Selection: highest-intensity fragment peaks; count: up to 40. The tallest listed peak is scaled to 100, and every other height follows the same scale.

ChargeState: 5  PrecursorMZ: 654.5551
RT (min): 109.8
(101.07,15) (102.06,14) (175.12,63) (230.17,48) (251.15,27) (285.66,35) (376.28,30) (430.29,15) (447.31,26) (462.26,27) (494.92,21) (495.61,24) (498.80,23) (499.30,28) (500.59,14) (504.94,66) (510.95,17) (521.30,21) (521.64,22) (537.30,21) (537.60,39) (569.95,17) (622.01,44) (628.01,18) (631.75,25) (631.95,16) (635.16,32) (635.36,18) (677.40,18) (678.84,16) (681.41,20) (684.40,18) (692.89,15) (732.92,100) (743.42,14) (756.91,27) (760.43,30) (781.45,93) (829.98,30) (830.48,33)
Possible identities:
* [TMT6plex]-RDS[Phospho]AEK[TMT6plex]QEQPPPSYK[TMT6plex]PLFLDR (90%)
PTMs: a TMT 6/10/11-plex tag on the N-terminus, phosphorylation on S3, a TMT 6/10/11-plex tag on K6 and a TMT 6/10/11-plex tag on K15
Elemental formula: C135[13C]12H234N34[15N]3O44P
Calculated monoisotopic mass: 3267.7262 Da
Precursor mass error: +4.0 ppm
Explained intensity: 57%
Organism: Mus musculus
Stretches of unproven order: R1-D2, S3-E8, S13-K15, P16-D20
Peak assignments:
101.07: immonium Q
102.06: immonium E
175.12: y1
230.17: tag ion
251.15: b2++
285.66: b3-H3PO4++
494.92: b8+++
521.30: y11+++
521.64: y11+++ 13C
537.60: b9+++
569.95: b10+++
684.40: y9++
692.89: b8-H3PO4++
732.92: y10++
756.91: b9-H3PO4++
760.43: y6
781.45: y11++
829.98: y12++
830.48: y12++ 13C

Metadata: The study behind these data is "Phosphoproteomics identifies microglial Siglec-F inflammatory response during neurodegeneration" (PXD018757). Origin (species): Mus musculus. Experimental condition: method: TMT labelled, phosphopeptide enrichment, LC-MS/MS. Protein digestion was performed with trypsin. Dissociation method: HCD.